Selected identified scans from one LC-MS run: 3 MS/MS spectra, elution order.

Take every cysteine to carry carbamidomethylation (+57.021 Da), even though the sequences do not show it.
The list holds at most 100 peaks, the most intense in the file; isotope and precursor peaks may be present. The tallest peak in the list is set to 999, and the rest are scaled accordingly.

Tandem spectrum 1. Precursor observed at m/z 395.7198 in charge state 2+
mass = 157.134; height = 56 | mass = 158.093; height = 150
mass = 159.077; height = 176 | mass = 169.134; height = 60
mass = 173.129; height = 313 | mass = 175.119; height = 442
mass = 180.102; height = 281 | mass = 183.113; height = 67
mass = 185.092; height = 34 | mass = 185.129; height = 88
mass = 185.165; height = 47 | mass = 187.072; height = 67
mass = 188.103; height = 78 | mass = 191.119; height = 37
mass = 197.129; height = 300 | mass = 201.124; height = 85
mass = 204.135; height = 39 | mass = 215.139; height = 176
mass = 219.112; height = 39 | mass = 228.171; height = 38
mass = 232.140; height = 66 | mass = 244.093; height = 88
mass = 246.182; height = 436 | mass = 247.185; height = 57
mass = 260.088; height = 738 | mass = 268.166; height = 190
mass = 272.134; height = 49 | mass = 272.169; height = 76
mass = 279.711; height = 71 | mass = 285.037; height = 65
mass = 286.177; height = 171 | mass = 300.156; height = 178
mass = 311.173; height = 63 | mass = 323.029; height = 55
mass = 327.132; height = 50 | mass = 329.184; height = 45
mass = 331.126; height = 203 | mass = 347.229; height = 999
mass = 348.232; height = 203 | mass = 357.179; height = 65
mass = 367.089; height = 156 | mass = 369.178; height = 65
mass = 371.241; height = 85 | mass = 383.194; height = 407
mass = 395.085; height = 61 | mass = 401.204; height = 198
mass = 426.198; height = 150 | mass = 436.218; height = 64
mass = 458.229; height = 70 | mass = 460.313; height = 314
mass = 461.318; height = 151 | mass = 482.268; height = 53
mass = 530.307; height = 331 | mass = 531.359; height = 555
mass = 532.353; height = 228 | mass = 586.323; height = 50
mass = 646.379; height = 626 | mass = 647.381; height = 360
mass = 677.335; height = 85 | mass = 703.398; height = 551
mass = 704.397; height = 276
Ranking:
1. SGDAITVK (0.99)
Calculated mass: 789.4232 Da
Precursor mass error: +2.3 ppm
Backbone bonds with an ion: 6 of 7
Fragment ions:
internal AI-CO	157.134
internal DA-CO	159.077
internal TV-CO	173.129
internal TV-H2O	183.113
internal AI	185.129
internal DA	187.072
internal IT-H2O	197.129
internal TV	201.124
internal IT	215.139
y2-H2O	228.171
internal GDA	244.093
y2	246.182
y2 13C	247.185
b3	260.088
internal AIT-H2O	268.166
internal AIT	286.177
internal DAI	300.156
b4	331.126
y3	347.229
y3 13C	348.232
internal GDAI	357.179
internal DAIT	401.204
b5-H2O	426.198
y4	460.313
y4 13C	461.318
y6	646.379
y6 13C	647.381
y7	703.398
y7 13C	704.397

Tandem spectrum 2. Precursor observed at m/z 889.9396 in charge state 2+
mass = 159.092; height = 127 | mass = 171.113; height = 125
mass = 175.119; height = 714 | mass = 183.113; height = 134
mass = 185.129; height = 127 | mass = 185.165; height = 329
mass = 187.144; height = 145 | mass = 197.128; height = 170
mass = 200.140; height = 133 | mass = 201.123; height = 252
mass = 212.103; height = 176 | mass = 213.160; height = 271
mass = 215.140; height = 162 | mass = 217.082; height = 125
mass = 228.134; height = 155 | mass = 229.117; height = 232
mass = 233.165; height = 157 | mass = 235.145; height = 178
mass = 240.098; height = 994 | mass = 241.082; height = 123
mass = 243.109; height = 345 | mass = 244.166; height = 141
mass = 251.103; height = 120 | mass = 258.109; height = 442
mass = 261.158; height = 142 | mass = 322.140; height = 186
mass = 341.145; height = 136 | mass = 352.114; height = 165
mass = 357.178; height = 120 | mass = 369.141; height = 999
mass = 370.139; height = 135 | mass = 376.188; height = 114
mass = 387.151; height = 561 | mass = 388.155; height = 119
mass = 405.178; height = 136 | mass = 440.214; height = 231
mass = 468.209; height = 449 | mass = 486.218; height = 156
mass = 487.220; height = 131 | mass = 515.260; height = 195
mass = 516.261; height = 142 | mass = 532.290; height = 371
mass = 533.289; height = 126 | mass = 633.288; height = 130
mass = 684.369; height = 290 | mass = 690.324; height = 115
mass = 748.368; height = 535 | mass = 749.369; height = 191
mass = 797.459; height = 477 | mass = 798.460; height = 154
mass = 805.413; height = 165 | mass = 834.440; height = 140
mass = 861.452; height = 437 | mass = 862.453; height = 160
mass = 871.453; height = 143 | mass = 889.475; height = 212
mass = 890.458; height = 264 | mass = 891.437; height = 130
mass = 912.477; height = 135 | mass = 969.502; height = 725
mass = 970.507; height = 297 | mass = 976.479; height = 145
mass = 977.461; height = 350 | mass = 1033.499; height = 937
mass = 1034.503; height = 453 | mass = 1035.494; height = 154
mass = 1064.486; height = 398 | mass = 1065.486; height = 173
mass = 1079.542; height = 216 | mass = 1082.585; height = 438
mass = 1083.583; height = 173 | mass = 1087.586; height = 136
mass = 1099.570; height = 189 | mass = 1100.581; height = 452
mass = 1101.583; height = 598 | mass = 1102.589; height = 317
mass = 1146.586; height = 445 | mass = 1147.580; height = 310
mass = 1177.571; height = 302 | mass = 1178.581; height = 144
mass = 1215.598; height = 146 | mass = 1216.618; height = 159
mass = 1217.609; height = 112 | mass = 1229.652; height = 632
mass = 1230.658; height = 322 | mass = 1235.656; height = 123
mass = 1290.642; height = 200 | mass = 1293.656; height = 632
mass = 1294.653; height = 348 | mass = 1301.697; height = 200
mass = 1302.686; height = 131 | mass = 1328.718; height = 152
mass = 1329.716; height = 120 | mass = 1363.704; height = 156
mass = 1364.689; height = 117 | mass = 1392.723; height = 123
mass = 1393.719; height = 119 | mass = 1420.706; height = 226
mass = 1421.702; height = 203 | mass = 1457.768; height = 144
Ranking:
1. EQEVFIGDLPLM(+15.99)TDR (0.99)
Calculated mass: 1777.8557 Da
Precursor mass error: +5.1 ppm
Backbone bonds with an ion: 9 of 14
Fragment ions:
y1	175.119
b2-H2O	240.098
b2-NH3	241.082
b2	258.109
internal QEV	357.178
b3-H2O	369.141
internal EVF	376.188
b3	387.151
b3 13C	388.155
b4-H2O	468.209
b4	486.218
b5	633.288
y6-CH4SO	684.369
y6	748.368
y6 13C	749.369
y7-CH4SO	797.459
y7-CH4SO 13C	798.460
y7	861.452
y7 13C	862.453
y8-CH4SO	912.477
y9-CH4SO	969.502
y9-CH4SO 13C	970.507
y8	976.479
y9	1033.499
y9 13C	1034.503
y10-CH4SO	1082.585
y10-CH4SO 13C	1083.583
y10	1146.586
y10 13C	1147.580
y11-CH4SO	1229.652
y11-CH4SO 13C	1230.658
y11	1293.656
y11 13C	1294.653
y12-CH4SO	1328.718
y12-CH4SO 13C	1329.716
y12	1392.723
y12 13C	1393.719
y13-CH4SO	1457.768

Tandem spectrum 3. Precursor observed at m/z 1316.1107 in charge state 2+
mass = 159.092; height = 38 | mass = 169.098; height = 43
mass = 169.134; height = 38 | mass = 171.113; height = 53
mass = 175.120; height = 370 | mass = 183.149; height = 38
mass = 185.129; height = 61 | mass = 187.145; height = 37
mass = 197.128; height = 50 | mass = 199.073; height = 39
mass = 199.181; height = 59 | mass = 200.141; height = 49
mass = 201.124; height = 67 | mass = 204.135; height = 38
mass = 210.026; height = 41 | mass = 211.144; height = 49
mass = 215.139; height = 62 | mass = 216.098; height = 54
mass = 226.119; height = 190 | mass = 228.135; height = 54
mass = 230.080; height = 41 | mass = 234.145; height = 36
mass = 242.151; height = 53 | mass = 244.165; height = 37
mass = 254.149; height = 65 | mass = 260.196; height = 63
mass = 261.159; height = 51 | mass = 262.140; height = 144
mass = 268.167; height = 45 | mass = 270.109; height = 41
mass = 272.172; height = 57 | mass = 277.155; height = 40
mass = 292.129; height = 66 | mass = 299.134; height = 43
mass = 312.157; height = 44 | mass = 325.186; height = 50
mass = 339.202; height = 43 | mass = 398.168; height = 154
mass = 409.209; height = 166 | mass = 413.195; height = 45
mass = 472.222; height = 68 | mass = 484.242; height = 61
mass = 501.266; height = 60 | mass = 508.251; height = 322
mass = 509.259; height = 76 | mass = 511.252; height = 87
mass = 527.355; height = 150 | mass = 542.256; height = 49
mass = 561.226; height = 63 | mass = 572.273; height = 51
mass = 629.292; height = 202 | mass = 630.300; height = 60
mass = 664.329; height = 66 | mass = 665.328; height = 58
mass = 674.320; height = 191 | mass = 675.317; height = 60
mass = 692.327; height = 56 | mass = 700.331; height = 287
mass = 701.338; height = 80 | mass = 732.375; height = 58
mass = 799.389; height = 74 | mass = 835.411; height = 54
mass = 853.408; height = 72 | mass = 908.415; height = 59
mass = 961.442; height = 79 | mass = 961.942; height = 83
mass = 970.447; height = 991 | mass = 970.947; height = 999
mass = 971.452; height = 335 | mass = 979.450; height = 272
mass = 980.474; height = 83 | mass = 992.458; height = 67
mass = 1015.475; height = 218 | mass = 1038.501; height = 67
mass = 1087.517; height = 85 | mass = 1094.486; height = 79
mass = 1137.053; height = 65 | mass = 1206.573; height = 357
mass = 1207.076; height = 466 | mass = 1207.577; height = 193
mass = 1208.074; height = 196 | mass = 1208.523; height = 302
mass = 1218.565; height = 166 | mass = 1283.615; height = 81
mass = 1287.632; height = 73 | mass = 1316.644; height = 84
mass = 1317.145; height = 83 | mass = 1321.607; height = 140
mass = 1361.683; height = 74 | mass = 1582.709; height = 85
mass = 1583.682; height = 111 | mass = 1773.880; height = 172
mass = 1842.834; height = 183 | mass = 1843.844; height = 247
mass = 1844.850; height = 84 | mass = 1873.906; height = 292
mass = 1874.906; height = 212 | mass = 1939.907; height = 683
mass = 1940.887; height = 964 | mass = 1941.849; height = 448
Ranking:
1. LGTEGAYPPYNFLNDAGEVDGFER (0.90)
Calculated mass: 2630.1925 Da
Precursor mass error: +5.4 ppm
Backbone bonds with an ion: 11 of 23
Fragment ions:
b2	171.113
y1	175.120
a3	244.165
b3-H2O	254.149
internal GAY	292.129
internal PPYN	472.222
y4	508.251
y4 13C	509.259
b6-H2O	511.252
a7	664.329
a7 13C	665.328
b7-H2O	674.320
b7	692.327
internal PPYNFL	732.375
y8	908.415
y9-H2O	961.442
y17^2+	970.447
y17^2+ 13C	970.947
y17^2+ 13C2	971.452
y9	979.450
y10	1094.486
y11	1208.523
y12	1321.607
y14	1582.709
y16	1842.834
y16 13C	1843.844
y16 13C2	1844.850

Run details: Proteins were digested with trypsin. Which instrument? Q Exactive.